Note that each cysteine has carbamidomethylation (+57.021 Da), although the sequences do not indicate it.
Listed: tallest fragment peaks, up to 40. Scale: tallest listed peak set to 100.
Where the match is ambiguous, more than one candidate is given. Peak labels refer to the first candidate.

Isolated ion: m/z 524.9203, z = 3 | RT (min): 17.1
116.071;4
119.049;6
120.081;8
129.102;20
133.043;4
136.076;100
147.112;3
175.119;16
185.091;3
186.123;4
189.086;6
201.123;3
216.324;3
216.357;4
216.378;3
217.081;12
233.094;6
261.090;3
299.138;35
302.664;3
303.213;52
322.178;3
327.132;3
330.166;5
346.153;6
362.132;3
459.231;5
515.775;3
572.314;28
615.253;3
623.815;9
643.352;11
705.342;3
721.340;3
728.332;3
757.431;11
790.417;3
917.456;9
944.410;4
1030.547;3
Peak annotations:
175.119 y1
303.213 y2
572.314 y5
757.431 y7
917.456 y8
459.231 y8++
1030.547 y9
515.775 y9++
623.815 y11++
705.342 y12++
327.132 b2
299.138 a2
186.123 internal-GK
189.086 internal-SE-CO
217.081 internal-SE
330.166 internal-SEL
346.153 internal-CGK
133.043 immonium C(cam)
136.076 immonium Y
Possible identities: {"YYSELCGKPGDKR": "high, 99%"}
PTMs: only the fixed ones; Calculated mass: 1571.7402 Da; Error: -0.7 ppm; Backbone bonds with an ion: 8 of 12; Protein's organism: Echinococcus multilocularis; Order not fixed by the main ion series: S3-E4, G7-K8, P9-D11

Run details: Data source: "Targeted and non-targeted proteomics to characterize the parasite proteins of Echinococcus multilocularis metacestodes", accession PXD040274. The material is from Echinococcus multilocularis. The proteins were cleaved with trypsin. Fragmentation method: HCD.